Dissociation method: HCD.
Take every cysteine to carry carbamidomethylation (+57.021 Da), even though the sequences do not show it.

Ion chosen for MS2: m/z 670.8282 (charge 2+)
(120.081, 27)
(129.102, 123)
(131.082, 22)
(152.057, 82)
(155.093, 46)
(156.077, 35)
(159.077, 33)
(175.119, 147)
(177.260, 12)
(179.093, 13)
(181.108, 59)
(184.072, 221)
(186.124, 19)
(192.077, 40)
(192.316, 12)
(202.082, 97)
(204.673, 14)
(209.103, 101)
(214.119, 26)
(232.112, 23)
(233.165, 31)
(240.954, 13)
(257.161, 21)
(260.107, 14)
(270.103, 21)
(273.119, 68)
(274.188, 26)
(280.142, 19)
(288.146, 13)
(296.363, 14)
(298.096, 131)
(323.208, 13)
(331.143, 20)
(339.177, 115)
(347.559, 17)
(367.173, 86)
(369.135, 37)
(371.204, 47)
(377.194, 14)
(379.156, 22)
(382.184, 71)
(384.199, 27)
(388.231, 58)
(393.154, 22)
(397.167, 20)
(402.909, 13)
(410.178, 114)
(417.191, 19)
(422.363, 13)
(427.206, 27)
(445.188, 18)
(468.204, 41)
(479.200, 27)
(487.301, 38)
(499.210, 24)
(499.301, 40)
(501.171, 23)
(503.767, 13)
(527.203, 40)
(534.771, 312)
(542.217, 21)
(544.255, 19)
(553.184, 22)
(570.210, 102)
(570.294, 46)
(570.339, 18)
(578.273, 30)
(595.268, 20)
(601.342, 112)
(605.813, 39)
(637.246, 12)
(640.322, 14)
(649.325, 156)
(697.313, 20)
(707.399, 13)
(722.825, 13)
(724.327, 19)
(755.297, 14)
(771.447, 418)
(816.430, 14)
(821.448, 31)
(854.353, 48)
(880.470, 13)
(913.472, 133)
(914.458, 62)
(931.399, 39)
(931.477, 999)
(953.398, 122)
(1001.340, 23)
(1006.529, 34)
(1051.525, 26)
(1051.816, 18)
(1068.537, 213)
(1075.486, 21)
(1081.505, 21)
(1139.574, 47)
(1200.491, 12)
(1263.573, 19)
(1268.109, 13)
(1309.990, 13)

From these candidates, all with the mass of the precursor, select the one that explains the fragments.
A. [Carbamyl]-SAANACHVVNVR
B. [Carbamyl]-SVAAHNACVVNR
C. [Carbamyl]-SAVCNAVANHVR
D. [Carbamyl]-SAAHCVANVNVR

Selected: D, [Carbamyl]-SAAHCVANVNVR.

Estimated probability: 0.99
Fragment assignments: {"175.119": "y(1)", "181.108": "int AH-CO", "184.072": "b(2)-H2O", "186.124": "int NV-CO", "202.082": "b(2)", "209.103": "int AH", "214.119": "int NV", "232.112": "int CV-CO", "257.161": "y(2)-NH3", "260.107": "int CV", "270.103": "int HC-CO", "273.119": "b(3)", "274.188": "y(2)", "280.142": "int AAH", "298.096": "int HC", "331.143": "int CVA", "369.135": "int AHC", "371.204": "y(3)-NH3", "382.184": "a(4)", "388.231": "y(3)", "397.167": "int HCV", "410.178": "b(4)", "445.188": "int CVAN", "468.204": "int AHCV", "487.301": "y(4)", "534.771": "y(9)++", "542.217": "a(5)", "570.210": "b(5)", "570.294": "y(10)++", "601.342": "y(5)", "605.813": "y(11)++", "771.447": "y(7)", "854.353": "b(8)", "914.458": "y(8)-NH3", "931.477": "y(8)", "1068.537": "y(9)", "1139.574": "y(10)"}